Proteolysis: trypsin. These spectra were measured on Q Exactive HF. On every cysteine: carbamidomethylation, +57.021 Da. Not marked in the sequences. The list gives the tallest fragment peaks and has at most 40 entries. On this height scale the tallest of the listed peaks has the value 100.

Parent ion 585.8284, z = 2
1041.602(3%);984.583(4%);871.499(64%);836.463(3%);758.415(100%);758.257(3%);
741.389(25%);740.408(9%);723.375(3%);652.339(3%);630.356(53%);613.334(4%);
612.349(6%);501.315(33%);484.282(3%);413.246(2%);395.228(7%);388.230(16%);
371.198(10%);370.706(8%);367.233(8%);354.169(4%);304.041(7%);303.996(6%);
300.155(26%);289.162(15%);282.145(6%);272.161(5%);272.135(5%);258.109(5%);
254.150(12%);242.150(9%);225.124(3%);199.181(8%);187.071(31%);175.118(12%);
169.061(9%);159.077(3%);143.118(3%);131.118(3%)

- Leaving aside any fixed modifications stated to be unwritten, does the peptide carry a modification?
  Modifications to report: none.

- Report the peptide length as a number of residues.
  Length: 10 residues.

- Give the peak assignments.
  - 175.118: y1 +R
- 289.162: y2 +N
- 388.230: y3 +V
- 501.315: y4 +L
- 630.356: y5 +E
- 758.415: y6 +Q
- 871.499: y7 +I
- 984.583: y8 +I
- 1041.602: y9 +G
- 187.071: b2 +EG
- 300.155: b3 +I
- 272.135: y2-NH3
- 484.282: y4-NH3
- 612.349: y5-H2O
- 613.334: y5-NH3
- 740.408: y6-H2O
- 741.389: y6-NH3
- 370.706: y6-H2O^2
- 169.061: b2-H2O
- 282.145: b3-H2O
- 395.228: b4-H2O
- 159.077: a2
- 272.161: a3
- 242.150: IQ internal
- 258.109: QE internal

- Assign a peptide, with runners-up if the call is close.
  EGIIQELVNR
Confidence in the match: confident, 99%
Other contenders: n/a

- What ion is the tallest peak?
  The m/z 758.415 peak is y6, meaning the last 6 residues (QELVNR), charge 1+.

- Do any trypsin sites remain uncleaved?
  None were missed.

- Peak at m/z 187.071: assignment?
  That peak, m/z 187.071, is b2: the first 2 residues (EG), charge 1+.